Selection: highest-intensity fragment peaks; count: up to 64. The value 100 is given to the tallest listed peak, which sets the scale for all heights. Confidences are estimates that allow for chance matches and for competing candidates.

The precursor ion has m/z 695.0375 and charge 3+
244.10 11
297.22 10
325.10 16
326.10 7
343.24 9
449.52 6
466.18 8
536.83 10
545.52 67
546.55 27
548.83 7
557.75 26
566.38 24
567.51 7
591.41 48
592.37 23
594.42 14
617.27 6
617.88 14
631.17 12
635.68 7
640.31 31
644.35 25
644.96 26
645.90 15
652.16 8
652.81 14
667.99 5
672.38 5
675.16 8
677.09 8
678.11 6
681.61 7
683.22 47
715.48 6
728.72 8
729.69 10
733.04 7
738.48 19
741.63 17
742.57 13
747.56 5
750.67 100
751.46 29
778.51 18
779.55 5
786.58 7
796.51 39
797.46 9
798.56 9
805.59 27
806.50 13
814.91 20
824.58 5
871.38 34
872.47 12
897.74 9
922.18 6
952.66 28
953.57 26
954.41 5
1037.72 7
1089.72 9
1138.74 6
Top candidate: ENVLKPDTPHFTLPFTAR
Match confidence: 99%
Calculated mass: 2082.0898 Da; Precursor error: +0.4 ppm; Matched intensity: 54%; Cleavages seen: 11 of 17; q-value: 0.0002; Residues the ladder does not order: P6-D7, T12-L13, P14-R18
Interpreted peaks: {"b2": 244.10, "b3": 343.24, "b8++": 449.52, "y9++": 545.52, "b10++ or b5-H2O": 566.38, "y5": 591.41, "y5 isotope": 592.37, "b11++": 640.31, "y11++": 644.35, "y17+++": 652.16, "y13-H2O++": 741.63, "y13++": 750.67, "b7-H2O": 778.51, "b14-H2O++": 786.58, "b7": 796.51, "b7 isotope": 797.46, "y7": 805.59, "y7 isotope": 806.50, "y14++": 814.91, "y15++": 871.38, "b8": 897.74, "y8": 952.66, "y9": 1089.72}

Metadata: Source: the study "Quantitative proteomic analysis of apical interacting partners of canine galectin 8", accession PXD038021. The sample was sourced from Canis lupus familiaris. Proteolysis was carried out with trypsin. For these measurements the instrument was LTQ Orbitrap Elite and fragmentation was done by CID. The fragment scans are low resolution (about ±0.5 m/z).